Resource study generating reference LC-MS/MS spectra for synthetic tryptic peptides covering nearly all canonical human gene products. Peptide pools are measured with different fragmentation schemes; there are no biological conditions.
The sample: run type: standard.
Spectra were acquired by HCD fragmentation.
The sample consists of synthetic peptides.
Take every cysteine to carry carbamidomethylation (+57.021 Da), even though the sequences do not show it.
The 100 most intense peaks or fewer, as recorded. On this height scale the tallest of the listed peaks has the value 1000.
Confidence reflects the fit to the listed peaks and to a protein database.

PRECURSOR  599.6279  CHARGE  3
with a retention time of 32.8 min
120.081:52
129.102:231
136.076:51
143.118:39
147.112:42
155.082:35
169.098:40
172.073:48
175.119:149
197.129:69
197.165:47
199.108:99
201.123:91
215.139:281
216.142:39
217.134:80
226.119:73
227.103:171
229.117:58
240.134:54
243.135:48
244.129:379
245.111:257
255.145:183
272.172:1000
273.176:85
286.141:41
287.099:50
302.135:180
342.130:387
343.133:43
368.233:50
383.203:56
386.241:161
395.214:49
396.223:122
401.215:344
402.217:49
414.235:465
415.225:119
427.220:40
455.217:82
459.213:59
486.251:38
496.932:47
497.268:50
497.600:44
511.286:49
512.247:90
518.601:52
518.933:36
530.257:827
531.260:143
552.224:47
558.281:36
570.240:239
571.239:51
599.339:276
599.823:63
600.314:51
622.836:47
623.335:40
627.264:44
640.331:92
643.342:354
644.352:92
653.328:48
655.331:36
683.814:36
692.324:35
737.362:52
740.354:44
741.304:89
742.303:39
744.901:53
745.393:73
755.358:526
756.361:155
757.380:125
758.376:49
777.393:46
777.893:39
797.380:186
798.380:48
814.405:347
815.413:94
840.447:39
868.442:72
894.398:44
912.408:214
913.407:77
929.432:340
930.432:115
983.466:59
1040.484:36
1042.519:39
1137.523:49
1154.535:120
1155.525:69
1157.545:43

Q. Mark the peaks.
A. {"272.172": "y2", "530.257": "y4", "755.358": "b7", "414.235": "b4", "342.130": "PED internal", "244.129": "b2", "643.342": "y5", "814.405": "y7", "401.215": "y3", "929.432": "y8", "215.139": "LE-CO internal", "570.240": "PEDLD internal", "912.408": "y8-NH3", "797.380": "y7-NH3", "255.145": "y2-NH3", "227.103": "b2-NH3", "386.241": "a4", "756.361": "b7 13C", "175.119": "y1", "531.260": "y4 13C", "757.380": "y6", "396.223": "b4-H2O", "1154.535": "b11", "930.432": "y8 13C", "199.108": "b4-NH3++", "815.413": "y7 13C", "640.331": "b6", "201.123": "DL-CO internal", "512.247": "y4-H2O", "273.176": "y2 13C", "455.217": "IPED internal", "913.407": "y8-NH3 13C", "226.119": "b2-H2O", "868.442": "b8", "983.466": "b9", "229.117": "DL internal", "383.203": "y3-H2O", "571.239": "PEDLD internal 13C", "287.099": "DGN internal", "511.286": "b5", "402.217": "y3 13C", "758.376": "y6 13C", "798.380": "y7-NH3 13C", "243.135": "LE internal", "172.073": "GN internal", "740.354": "y6-NH3", "627.264": "PEDLDG internal", "1157.545": "y10", "343.133": "PED internal 13C", "286.141": "DGI internal", "840.447": "a8", "216.142": "LE-CO internal 13C", "1042.519": "y9", "1040.484": "b10", "683.814": "y12-NH3++", "692.324": "y12++"}

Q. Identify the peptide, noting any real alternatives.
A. {"KDGIPEDLDGNLEEPR": "secure"}